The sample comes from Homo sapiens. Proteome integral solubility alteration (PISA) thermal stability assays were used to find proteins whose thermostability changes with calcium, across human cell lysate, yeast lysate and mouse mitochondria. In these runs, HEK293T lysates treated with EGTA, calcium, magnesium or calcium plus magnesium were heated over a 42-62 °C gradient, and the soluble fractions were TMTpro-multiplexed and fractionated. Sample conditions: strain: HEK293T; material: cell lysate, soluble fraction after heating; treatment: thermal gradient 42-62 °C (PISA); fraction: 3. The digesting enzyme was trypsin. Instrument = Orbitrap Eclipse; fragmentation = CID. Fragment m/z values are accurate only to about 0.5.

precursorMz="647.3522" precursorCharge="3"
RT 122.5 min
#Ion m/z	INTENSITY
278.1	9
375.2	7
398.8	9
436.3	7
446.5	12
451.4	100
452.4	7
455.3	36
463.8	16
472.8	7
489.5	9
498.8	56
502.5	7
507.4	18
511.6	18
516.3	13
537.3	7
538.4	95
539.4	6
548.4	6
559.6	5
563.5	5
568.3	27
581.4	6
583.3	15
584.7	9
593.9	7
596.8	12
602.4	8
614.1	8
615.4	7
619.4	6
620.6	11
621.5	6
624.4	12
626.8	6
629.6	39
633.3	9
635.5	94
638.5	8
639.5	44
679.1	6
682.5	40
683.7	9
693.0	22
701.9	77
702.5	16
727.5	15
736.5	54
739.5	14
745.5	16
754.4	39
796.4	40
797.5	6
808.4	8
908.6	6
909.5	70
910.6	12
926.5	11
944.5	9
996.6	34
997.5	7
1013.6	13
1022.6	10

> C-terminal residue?
K (lysine).

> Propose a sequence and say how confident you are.
1. [+304.2071]-MFVGGLSW[+3.9949]DTSK[+304.2071] (prob. 0.90)

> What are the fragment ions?
436.3 = b1; 446.5 = b6-H2O^2; 451.4 = y1; 452.4 = y1 13C; 455.3 = b6^2; 472.8 = y5^2; 498.8 = b7^2; 507.4 = y6-H2O^2; 516.3 = y6^2; 538.4 = y2; 539.4 = y2 13C; 583.3 = b2; 593.9 = b8^2; 629.6 = y9^2; 639.5 = y3; 682.5 = b3; 693.0 = b10-H2O^2; 701.9 = b10^2; 736.5 = b11-H2O^2 or y4-H2O; 739.5 = b4; 745.5 = b11^2; 754.4 = y4; 796.4 = b5; 797.5 = b5 13C; 909.5 = b6; 910.6 = b6 13C; 926.5 = y5-H2O; 944.5 = y5; 996.6 = b7; 997.5 = b7 13C; 1013.6 = y6-H2O

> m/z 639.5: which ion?
It is y3 at m/z 639.5: the last 3 residues (TSK), charge 1+.

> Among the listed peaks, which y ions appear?
y1, y2, y3, y4, y5, y6 and y9.